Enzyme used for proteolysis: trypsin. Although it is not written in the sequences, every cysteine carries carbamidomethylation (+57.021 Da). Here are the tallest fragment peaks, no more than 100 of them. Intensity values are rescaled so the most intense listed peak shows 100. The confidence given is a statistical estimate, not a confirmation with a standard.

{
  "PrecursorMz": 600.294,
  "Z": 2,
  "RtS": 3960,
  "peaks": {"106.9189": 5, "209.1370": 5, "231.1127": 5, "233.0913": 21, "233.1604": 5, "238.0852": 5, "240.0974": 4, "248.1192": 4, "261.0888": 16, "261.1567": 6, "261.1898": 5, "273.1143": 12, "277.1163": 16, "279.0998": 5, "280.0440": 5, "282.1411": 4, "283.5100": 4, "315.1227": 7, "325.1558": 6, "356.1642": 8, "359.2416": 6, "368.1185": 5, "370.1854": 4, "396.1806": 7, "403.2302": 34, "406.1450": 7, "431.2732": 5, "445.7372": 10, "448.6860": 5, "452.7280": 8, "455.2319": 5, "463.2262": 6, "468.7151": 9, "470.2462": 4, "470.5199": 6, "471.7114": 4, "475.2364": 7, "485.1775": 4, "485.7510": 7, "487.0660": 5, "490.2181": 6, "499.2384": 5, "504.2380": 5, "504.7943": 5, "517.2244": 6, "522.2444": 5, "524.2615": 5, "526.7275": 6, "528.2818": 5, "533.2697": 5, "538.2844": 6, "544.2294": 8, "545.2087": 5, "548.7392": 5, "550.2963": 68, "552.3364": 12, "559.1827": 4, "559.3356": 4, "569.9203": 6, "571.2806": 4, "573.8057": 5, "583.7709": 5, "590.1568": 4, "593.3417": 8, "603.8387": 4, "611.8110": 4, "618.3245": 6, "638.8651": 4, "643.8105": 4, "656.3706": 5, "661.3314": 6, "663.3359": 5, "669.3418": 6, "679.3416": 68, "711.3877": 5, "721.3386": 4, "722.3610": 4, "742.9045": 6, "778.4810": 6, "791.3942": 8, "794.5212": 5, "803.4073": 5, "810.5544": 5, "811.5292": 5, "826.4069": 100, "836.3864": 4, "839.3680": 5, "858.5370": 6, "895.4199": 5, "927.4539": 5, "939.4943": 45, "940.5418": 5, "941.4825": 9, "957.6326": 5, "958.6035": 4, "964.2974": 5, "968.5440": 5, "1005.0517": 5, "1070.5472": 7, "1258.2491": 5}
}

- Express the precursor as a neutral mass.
  1198.573 Da, found by subtracting 1.00728 from the m/z and multiplying the difference by 2.

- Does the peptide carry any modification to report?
  The answer is no.

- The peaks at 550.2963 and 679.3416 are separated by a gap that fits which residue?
  The observed gap, 129.0453, agrees with the residue mass of glutamate (E), 129.0426.

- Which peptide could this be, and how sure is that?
  EMLFEFIDR
Est. probability: 99%

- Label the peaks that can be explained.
  a2 233.0913 | b2 261.0888 | y2-NH3 273.1143 | FE internal 277.1163 | b3-H2O 356.1642 | y3 403.2302 | y7++ 470.2462 | y4-NH3 533.2697 | y4 550.2963 | y5-H2O 661.3314 | y5 679.3416 | y6 826.4069 | y7 939.4943 | y8 1070.5472

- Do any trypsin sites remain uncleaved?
  No, none.

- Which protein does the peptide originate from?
  mRNA-capping enzyme (RNGTT, O60942), residues 556 to 564.

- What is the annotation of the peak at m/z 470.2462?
  At m/z 470.2462 the ion is y7++, which denotes the last 7 residues (LFEFIDR), charge 2+.

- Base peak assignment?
  The peak at m/z 826.4069 comes from y6, that is, the last 6 residues (FEFIDR), charge 1+.